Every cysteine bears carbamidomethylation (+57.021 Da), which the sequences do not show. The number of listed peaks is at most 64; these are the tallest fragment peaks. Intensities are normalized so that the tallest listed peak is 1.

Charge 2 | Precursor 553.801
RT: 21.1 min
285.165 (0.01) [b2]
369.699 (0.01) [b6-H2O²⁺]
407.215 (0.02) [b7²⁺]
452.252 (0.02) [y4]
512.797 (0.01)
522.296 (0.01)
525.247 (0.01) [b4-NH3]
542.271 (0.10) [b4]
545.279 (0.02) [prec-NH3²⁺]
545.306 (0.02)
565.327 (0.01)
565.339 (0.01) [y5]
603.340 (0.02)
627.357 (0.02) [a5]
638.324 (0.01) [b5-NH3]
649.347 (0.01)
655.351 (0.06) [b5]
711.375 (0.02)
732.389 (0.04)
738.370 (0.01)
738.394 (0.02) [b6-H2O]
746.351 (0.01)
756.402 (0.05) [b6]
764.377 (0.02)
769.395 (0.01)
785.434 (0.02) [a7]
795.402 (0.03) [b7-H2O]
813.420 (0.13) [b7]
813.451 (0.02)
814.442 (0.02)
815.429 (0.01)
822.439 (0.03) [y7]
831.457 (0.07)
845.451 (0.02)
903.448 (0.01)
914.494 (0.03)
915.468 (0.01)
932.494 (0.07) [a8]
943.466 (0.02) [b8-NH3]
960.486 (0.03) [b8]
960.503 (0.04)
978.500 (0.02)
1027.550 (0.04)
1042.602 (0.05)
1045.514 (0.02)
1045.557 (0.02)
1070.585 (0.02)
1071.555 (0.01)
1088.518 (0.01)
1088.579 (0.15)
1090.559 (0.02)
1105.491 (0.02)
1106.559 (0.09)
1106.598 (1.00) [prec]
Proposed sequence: QRQEITGFK (0.99)
Mods: none
Chemical formula: C48H79N15O15
Share of listed intensity explained: 66%
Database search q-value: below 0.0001
Stretches of unproven order: Q1-R2, Q3-E4

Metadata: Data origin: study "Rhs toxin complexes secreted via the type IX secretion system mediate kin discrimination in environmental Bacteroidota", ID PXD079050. organism=Chryseobacterium nematophagum. Sample conditions: material: culture supernatant (secreted proteins); time: overnight culture; extract: TCA precipitation. Protein digestion was performed with trypsin. Instrument used: timsTOF HT.